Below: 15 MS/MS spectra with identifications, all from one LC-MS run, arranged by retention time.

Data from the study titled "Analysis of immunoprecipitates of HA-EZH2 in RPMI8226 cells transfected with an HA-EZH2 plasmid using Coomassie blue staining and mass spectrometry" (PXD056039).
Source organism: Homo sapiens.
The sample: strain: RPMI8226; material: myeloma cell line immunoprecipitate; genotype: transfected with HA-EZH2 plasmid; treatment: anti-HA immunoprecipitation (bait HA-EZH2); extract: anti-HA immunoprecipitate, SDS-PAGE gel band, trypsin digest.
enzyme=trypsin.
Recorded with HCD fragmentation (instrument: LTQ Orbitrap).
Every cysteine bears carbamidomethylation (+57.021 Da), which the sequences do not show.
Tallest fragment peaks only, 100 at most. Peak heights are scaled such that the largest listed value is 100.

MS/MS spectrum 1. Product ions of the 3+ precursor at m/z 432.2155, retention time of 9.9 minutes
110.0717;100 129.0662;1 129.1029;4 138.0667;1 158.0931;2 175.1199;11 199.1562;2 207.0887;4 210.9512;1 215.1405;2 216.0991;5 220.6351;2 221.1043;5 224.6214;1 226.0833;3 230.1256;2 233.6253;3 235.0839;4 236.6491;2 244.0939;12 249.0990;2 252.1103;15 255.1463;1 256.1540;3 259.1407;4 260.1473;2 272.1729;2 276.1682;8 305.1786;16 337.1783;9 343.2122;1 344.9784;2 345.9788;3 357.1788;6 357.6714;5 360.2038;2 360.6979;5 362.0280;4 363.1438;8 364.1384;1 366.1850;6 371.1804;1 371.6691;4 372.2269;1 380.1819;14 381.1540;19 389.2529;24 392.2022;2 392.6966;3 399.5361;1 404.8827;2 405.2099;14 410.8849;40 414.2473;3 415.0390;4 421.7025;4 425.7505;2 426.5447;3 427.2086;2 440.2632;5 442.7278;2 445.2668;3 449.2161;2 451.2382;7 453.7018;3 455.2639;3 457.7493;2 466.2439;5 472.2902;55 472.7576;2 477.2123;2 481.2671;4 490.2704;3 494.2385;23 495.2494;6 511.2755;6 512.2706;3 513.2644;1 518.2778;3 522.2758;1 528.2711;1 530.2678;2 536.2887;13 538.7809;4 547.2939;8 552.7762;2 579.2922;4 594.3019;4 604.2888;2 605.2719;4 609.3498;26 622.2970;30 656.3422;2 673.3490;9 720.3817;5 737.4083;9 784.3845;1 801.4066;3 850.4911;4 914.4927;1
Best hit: HNEIQHM[+15.9949]ITR, probability 0.99
Calculated monoisotopic mass: 1293.6248 Da
Mass error: -0.1 ppm
Precursor neutral mass: 1293.625 Da
Labelled peaks: 110.07 [Imm-H], 472.29 [y(4)-64], 410.88 [parent-64^3+], 622.30 [b(5)], 609.35 [y(5)-64], 389.25 [y(3)], 494.24 [b(4)], 381.15 [b(3)], 305.18 [y(5)-64^2+], 252.11 [b(2)], 380.18 [b(6)^2+], 536.29 [y(4)], 244.09 [NE internal], 175.12 [y(1)], 737.41 [y(6)-64], 673.35 [y(5)], 337.18 [y(5)^2+], 276.17 [y(2)], 547.29 [y(9)-64^2+], 363.14 [b(3)-18], 357.18 [NEI internal], 466.24 [a(4)], 216.10 [NE-28 internal], 371.67 [b(6)-17^2+], 605.27 [b(5)-17], 850.49 [y(7)-64], 259.14 [y(2)-17], 235.08 [b(2)-17], 594.30 [a(5)], 579.29 [y(9)^2+], 453.70 [b(7)^2+], 392.70 [y(6)-17^2+], 801.41 [y(6)], 226.08 [NE-18 internal], 490.27 [y(8)-64^2+], 426.54 [parent-17^3+], 518.28 [y(4)-18], 457.75 [y(7)^2+], 392.20 [y(6)-18^2+], 158.09 [y(1)-17], 604.29 [b(5)-18], 425.75 [y(7)-64^2+], 215.14 [IT internal], 477.21 [b(4)-17], 513.26 [y(8)-18^2+], 371.18 [b(6)-18^2+], 372.23 [y(3)-17], 784.38 [y(6)-17], 914.49 [y(7)], 522.28 [y(8)^2+]

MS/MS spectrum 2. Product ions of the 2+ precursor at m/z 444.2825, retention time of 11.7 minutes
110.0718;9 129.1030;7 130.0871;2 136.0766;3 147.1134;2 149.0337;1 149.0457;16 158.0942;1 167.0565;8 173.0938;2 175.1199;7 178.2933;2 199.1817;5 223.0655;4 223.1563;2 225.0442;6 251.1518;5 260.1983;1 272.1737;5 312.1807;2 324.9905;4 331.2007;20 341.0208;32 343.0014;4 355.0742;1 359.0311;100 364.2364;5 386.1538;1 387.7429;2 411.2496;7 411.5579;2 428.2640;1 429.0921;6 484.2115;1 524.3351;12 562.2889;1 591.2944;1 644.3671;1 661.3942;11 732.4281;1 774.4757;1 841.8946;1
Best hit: IIHLVHR, probability 0.99
Calculated monoisotopic mass: 886.5501 Da
Mass error: +0.4 ppm
Precursor neutral mass: 886.550 Da
Labelled peaks: 331.20 [y(5)^2+], 524.34 [y(4)], 661.39 [y(5)], 110.07 [Imm-H], 175.12 [y(1)], 411.25 [y(3)], 199.18 [a(2)], 364.24 [b(3)], 387.74 [y(6)^2+], 312.18 [y(2)], 774.48 [y(6)], 644.37 [y(5)-17], 158.09 [y(1)-17]

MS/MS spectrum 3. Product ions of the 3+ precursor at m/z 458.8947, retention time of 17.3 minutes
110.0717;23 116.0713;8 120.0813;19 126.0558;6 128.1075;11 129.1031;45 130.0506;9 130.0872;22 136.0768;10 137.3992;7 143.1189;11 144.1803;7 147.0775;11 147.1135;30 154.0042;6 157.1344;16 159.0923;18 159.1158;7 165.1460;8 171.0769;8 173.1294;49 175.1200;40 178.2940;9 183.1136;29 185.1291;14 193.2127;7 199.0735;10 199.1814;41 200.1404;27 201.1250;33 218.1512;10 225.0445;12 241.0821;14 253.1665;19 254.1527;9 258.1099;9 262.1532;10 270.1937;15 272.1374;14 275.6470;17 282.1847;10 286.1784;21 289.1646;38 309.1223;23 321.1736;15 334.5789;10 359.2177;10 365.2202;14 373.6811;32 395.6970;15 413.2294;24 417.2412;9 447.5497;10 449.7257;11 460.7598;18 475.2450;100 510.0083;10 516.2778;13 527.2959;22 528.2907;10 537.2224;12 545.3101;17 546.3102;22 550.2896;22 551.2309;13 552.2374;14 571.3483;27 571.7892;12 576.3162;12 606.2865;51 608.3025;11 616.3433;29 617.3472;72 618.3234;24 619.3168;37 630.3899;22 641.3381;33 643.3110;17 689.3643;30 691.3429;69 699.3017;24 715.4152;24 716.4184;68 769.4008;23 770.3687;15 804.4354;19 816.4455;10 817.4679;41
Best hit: LRQENQMWNR, probability 0.99
Calculated monoisotopic mass: 1373.6623 Da
Mass error: +0.0 ppm
Precursor neutral mass: 1373.662 Da
Labelled peaks: 475.25 [y(3)], 606.29 [y(4)], 175.12 [y(1)], 289.16 [y(2)], 641.34 [b(5)], 769.40 [b(6)], 527.30 [b(4)], 253.17 [b(2)-17], 159.09 [Imm-W], 270.19 [b(2)], 321.17 [b(5)^2+], 272.14 [y(2)-17]

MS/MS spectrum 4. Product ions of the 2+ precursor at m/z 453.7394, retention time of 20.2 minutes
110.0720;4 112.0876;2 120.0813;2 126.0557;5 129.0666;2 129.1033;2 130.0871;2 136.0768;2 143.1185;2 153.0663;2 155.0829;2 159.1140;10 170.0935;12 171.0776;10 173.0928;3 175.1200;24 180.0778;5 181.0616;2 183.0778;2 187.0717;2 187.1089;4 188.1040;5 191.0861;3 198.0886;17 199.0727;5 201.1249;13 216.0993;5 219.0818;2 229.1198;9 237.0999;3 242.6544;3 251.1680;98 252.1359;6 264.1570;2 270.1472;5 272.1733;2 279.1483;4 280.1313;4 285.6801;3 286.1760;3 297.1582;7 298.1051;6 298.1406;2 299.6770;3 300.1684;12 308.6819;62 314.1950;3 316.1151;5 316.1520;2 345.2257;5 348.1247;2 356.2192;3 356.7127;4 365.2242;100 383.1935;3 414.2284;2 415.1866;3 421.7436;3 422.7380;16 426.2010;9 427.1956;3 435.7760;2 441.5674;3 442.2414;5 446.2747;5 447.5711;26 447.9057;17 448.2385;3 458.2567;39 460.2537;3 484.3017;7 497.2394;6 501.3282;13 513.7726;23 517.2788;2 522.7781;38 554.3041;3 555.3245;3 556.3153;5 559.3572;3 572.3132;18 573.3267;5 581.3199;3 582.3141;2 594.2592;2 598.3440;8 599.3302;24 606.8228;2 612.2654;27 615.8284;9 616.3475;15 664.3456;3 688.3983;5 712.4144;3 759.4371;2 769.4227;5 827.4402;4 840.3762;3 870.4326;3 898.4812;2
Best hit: M[+15.9949]AELGLTR, probability 0.90
Calculated monoisotopic mass: 905.4641 Da
Mass error: +0.2 ppm
Precursor neutral mass: 905.464 Da
Labelled peaks: 175.12 [y(1)], 688.40 [y(6)], 446.27 [y(4)], 559.36 [y(5)], 421.74 [parent-64^2+], 191.09 [a(2)], 759.44 [y(7)], 155.08 [b(2)-64], 219.08 [b(2)], 112.09 [Imm-R-17], 348.12 [b(3)]

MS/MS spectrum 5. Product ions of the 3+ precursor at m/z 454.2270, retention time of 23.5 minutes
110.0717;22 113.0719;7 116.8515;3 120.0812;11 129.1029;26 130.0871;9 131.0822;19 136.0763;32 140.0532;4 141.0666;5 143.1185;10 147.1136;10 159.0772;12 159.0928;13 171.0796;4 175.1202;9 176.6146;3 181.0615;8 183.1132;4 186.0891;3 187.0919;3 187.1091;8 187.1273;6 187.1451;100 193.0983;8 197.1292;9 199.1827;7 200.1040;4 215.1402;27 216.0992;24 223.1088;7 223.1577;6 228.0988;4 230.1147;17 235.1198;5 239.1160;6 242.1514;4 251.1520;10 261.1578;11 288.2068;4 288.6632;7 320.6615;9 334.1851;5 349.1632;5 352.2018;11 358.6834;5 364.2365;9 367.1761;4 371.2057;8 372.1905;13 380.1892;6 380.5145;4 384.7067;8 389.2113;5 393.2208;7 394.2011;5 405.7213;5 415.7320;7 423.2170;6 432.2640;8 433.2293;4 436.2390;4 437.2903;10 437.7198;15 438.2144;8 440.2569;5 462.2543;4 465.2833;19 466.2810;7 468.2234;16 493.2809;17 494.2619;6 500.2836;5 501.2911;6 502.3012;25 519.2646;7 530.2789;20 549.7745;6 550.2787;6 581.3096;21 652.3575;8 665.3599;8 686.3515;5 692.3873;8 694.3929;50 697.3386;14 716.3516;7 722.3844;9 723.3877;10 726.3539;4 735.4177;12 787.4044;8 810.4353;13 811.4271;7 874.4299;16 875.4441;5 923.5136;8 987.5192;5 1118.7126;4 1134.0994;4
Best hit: GTSQLSAWHM[+15.9949]VK, probability 0.99
Calculated monoisotopic mass: 1359.6605 Da
Mass error: -1.0 ppm
Precursor neutral mass: 1359.659 Da
Labelled peaks: 129.10 [y(1)-18], 110.07 [Imm-H], 530.28 [y(4)], 131.08 [a(2)], 874.43 [y(7)], 437.72 [y(7)^2+], 159.09 [Imm-W], 810.44 [y(7)-64], 159.08 [b(2)], 147.11 [y(1)], 130.09 [y(1)-17], 923.51 [y(8)-64], 652.36 [y(5)-64], 787.40 [y(6)], 716.35 [y(5)], 393.22 [y(3)], 466.28 [y(4)-64], 550.28 [y(9)-17^2+ isotope], 494.26 [y(8)^2+], 549.77 [y(9)-17^2+], 141.07 [b(2)-18], 987.52 [y(8)], 394.20 [y(6)^2+], 405.72 [y(7)-64^2+], 358.68 [y(5)^2+], 228.10 [b(3)-18]

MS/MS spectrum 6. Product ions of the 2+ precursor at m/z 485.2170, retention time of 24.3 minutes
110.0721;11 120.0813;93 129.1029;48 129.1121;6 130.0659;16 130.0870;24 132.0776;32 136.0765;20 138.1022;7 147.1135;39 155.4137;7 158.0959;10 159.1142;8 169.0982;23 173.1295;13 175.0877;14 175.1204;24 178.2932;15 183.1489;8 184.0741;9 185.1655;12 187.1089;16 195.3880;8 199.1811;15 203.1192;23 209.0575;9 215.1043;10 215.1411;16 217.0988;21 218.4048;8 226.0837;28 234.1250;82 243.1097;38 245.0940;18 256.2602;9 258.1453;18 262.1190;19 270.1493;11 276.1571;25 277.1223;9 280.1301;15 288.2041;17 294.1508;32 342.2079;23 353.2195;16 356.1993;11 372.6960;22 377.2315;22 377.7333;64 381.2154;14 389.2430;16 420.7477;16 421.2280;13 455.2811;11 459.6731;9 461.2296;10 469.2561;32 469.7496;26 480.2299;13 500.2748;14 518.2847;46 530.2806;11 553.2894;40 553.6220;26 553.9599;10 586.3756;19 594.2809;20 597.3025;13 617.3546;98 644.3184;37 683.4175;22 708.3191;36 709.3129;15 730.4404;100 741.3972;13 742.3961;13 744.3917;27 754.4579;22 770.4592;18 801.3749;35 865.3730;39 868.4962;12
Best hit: NFNNWM[+15.9949]K, probability 0.99
Calculated monoisotopic mass: 968.4174 Da
Mass error: +2.1 ppm
Precursor neutral mass: 968.419 Da
Labelled peaks: 120.08 [Imm-F], 234.13 [a(2)], 129.10 [y(1)-18], 147.11 [y(1)], 644.32 [y(5)-64], 708.32 [y(5)], 294.15 [y(2)], 130.09 [y(1)-17], 594.28 [y(4)], 262.12 [b(2)], 245.09 [b(2)-17], 480.23 [y(3)], 277.12 [y(2)-17]

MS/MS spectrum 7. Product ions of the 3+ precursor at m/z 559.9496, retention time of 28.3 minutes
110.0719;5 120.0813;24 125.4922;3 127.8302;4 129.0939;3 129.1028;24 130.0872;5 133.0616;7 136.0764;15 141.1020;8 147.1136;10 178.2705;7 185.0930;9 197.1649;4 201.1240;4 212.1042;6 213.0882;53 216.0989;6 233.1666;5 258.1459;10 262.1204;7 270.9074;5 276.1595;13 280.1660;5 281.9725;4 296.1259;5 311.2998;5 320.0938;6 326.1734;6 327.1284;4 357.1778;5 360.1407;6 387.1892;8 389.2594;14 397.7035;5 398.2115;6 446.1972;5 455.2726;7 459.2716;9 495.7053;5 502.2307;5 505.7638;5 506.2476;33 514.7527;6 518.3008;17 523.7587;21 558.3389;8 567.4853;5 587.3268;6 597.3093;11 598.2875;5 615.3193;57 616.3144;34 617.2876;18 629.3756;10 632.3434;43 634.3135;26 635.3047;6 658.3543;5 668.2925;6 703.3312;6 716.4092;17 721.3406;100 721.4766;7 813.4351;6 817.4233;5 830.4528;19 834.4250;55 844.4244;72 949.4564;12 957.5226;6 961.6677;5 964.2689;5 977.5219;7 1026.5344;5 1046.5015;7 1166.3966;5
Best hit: KFLENPDLSQTEEK, probability 0.99
Calculated monoisotopic mass: 1676.8257 Da
Mass error: +0.7 ppm
Precursor neutral mass: 1676.827 Da
Labelled peaks: 721.34 [y(6)], 844.42 [b(7)], 615.32 [b(5)-17], 834.43 [y(7)], 213.09 [PD internal], 632.34 [b(5)], 506.25 [y(4)], 634.31 [y(5)], 129.10 [y(1)-18], 120.08 [Imm-F], 523.76 [y(9)^2+], 617.29 [y(5)-17], 518.30 [b(4)], 389.26 [b(3)], 276.16 [y(2)], 949.46 [y(8)], 258.15 [y(2)-18], 147.11 [y(1)], 185.09 [PD-28 internal], 387.19 [y(3)-18], 1046.50 [y(9)], 957.52 [b(8)], 514.75 [y(9)-18^2+], 360.14 [TEE internal], 212.10 [NP internal], 326.17 [PDL internal], 216.10 [SQ internal], 703.33 [y(6)-18], 357.18 [LEN internal], 130.09 [y(1)-17], 1026.53 [b(9)-18], 201.12 [LS internal]

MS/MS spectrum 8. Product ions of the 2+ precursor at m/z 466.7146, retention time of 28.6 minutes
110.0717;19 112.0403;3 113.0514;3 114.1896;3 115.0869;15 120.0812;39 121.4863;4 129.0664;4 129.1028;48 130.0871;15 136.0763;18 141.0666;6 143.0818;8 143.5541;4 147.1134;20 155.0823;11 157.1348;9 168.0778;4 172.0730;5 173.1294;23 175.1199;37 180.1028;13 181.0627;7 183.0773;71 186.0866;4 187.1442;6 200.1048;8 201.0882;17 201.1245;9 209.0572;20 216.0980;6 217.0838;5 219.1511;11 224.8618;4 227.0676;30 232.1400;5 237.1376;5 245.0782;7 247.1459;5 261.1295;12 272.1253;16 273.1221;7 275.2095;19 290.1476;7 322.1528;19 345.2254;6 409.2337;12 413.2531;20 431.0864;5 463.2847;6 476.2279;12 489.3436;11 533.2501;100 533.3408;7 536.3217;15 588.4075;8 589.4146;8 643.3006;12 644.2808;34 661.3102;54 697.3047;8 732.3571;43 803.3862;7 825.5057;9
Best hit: [+42.0106]-SAAQGWDR, probability 0.99
Calculated monoisotopic mass: 931.4148 Da
Mass error: -0.2 ppm
Precursor neutral mass: 931.415 Da
Labelled peaks: 533.25 [y(4)], 183.08 [b(2)-18], 661.31 [y(5)], 175.12 [y(1)], 644.28 [y(5)-17], 322.15 [y(5)-18^2+], 201.09 [b(2)], 272.13 [b(3)], 476.23 [y(3)], 643.30 [y(5)-18], 273.12 [y(2)-17], 290.15 [y(2)], 803.39 [y(7)]

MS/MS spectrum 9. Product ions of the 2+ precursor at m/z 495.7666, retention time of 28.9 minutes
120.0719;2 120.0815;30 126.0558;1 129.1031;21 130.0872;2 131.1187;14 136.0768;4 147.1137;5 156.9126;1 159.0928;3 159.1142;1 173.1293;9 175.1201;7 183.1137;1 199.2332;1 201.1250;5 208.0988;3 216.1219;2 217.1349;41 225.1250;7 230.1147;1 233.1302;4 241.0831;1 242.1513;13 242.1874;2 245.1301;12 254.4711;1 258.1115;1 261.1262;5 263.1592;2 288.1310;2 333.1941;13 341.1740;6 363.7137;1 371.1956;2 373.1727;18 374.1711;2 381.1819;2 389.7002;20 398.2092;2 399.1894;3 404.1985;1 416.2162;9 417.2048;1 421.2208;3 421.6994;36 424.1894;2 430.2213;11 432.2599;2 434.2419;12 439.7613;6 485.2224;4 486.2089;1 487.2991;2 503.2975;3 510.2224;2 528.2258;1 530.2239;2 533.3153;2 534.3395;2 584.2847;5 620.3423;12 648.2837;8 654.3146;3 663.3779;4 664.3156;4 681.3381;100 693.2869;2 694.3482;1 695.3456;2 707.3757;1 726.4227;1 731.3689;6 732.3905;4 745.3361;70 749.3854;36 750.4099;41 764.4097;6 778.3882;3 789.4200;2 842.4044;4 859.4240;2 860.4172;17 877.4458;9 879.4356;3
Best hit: LQESVTWK, probability 0.99
Calculated monoisotopic mass: 989.5182 Da
Mass error: +0.5 ppm
Precursor neutral mass: 989.519 Da
Labelled peaks: 749.39 [y(6)], 129.10 [y(1)-18], 860.42 [y(7)-17], 242.15 [b(2)], 333.19 [y(2)], 620.34 [y(5)], 434.24 [y(3)], 430.22 [y(7)-18^2+], 877.45 [y(7)], 225.13 [b(2)-17], 147.11 [y(1)], 159.09 [Imm-W], 371.20 [b(3)], 533.32 [y(4)], 130.09 [y(1)-17]
Another precursor seems to contribute: LDGGFAAVSR/2 at m/z 496.76, with 175.12 [y(1)], 432.26 [y(4)], 503.30 [y(5)], 764.41 [y(8)], 879.44 [y(9)]

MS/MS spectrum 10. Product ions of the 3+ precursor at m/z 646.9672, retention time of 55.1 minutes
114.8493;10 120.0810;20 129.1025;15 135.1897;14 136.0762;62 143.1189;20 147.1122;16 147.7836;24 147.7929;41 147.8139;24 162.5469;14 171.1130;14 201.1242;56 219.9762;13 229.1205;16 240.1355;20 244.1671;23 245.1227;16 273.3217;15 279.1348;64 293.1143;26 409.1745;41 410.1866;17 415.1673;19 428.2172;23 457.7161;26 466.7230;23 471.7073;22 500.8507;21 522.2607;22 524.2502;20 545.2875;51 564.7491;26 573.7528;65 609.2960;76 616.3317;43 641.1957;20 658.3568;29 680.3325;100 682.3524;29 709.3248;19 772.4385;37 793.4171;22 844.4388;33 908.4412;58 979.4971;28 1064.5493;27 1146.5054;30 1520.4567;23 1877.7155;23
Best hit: EKEHYCLADLASLM[+15.9949]DK, probability 0.99
Calculated monoisotopic mass: 1937.8863 Da
Mass error: -3.4 ppm
Precursor neutral mass: 1937.880 Da
Labelled peaks: 680.33 [y(6)], 609.30 [y(5)], 573.75 [b(9)^2+], 136.08 [Imm-Y], 908.44 [y(8)], 201.12 [SL internal], 616.33 [y(6)-64], 409.17 [y(3)], 1146.51 [b(9)], 979.50 [y(9)], 564.75 [b(9)-18^2+], 793.42 [y(7)], 522.26 [y(4)], 471.71 [b(7)-18^2+], 524.25 [b(4)], 240.14 [b(2)-18], 709.32 [b(12)^2+], 415.17 [b(6)-18^2+], 147.11 [y(1)], 229.12 [DL internal], 129.10 [y(1)-18]

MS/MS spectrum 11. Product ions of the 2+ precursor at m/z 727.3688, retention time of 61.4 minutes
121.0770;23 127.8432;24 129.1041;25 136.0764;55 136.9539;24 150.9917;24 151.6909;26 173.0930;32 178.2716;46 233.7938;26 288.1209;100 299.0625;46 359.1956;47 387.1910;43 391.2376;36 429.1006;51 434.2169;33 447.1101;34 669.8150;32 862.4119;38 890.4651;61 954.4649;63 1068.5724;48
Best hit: TADVIIM[+15.9949]M[+15.9949]LDATK, probability 0.90
Calculated monoisotopic mass: 1452.7204 Da
Mass error: +1.8 ppm
Precursor neutral mass: 1452.723 Da
Labelled peaks: 288.12 [b(3)], 954.46 [y(8)], 890.47 [y(8)-64], 359.20 [a(4)], 387.19 [b(4)], 434.22 [y(4)], 173.09 [b(2)], 129.10 [y(1)-18]

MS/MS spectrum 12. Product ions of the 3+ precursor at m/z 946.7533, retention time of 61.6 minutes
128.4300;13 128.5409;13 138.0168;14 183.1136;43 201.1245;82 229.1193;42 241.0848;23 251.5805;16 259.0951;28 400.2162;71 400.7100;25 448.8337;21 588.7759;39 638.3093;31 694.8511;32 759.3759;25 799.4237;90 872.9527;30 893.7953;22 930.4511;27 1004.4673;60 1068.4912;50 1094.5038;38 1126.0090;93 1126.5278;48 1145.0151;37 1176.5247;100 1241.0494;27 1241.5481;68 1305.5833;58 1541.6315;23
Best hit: EVEETDEM[+15.9949]DQVELVDFDPNQERR, probability 0.90
Calculated monoisotopic mass: 2837.2298 Da
Mass error: +2.9 ppm
Precursor neutral mass: 2837.238 Da
Labelled peaks: 1126.01 [y(18)^2+], 799.42 [y(6)], 201.12 [a(2)], 400.22 [y(6)^2+], 1241.55 [y(20)^2+ isotope], 1305.58 [y(21)^2+], 1068.49 [y(17)^2+], 229.12 [b(2)], 588.78 [y(9)^2+], 694.85 [y(11)^2+], 638.31 [y(10)^2+], 259.10 [EE internal], 930.45 [y(15)^2+], 1241.05 [y(20)^2+], 759.38 [y(12)^2+], 241.08 [EE-18 internal]

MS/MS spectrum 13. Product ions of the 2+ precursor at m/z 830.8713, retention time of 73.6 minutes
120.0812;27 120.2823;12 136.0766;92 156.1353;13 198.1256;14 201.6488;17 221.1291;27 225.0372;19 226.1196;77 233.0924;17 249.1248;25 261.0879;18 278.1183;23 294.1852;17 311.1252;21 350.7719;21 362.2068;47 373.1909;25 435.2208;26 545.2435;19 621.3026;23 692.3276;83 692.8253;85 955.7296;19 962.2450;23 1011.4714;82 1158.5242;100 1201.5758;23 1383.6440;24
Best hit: YNPQFGDAFWNSSK, probability 0.90
Calculated monoisotopic mass: 1659.7318 Da
Mass error: -2.2 ppm
Precursor neutral mass: 1659.728 Da
Labelled peaks: 1158.52 [y(10)], 136.08 [Imm-Y], 692.83 [y(12)^2+ isotope], 692.33 [y(12)^2+], 1011.47 [y(9)], 226.12 [PQ internal], 120.08 [Imm-F], 435.22 [y(4)], 373.19 [PQF internal], 1383.64 [y(12)], 278.12 [b(2)], 621.30 [y(5)], 545.24 [PQFGD internal], 261.09 [b(2)-17], 198.13 [PQ-28 internal]

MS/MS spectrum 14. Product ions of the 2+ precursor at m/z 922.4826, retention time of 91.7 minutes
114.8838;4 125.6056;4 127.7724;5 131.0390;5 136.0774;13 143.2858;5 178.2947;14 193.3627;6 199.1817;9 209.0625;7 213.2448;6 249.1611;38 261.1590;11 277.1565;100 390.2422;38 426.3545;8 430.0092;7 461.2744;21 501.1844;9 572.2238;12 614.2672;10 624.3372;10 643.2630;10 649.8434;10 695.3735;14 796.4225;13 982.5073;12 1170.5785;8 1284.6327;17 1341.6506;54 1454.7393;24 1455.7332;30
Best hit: IYILGGGTSWTAYSLNK, probability 0.99
Calculated monoisotopic mass: 1842.9516 Da
Mass error: -0.5 ppm
Precursor neutral mass: 1842.951 Da
Labelled peaks: 277.16 [b(2)], 1341.65 [y(13)], 390.24 [b(3)], 249.16 [a(2)], 1455.73 [y(14) isotope], 1454.74 [y(14)], 461.27 [y(4)], 1284.63 [y(12)], 695.37 [y(6)], 136.08 [Imm-Y], 796.42 [y(7)], 982.51 [y(8)], 261.16 [y(2)], 624.34 [y(5)], 1170.58 [y(10)]

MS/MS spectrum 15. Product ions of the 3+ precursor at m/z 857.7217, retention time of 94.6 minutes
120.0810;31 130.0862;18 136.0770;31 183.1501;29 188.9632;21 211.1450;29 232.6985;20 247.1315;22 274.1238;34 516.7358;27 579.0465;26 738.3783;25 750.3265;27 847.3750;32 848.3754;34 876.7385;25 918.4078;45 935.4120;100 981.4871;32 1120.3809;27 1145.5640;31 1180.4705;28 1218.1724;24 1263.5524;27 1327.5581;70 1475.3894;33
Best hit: GAQAM[+15.9949]QFGQPLVFDM[+15.9949]AYENYMK, probability 0.90
Calculated monoisotopic mass: 2570.1280 Da
Mass error: +5.9 ppm
Precursor neutral mass: 2570.143 Da
Labelled peaks: 935.41 [b(9)], 1327.56 [y(10)], 918.41 [y(7)], 848.38 [y(6) isotope], 847.38 [y(6)], 1145.56 [b(11)], 136.08 [Imm-Y], 120.08 [Imm-F], 183.15 [PL-28 internal], 211.15 [PL internal], 1180.47 [y(9)], 750.33 [b(7)], 1263.55 [y(10)-64], 130.09 [y(1)-17]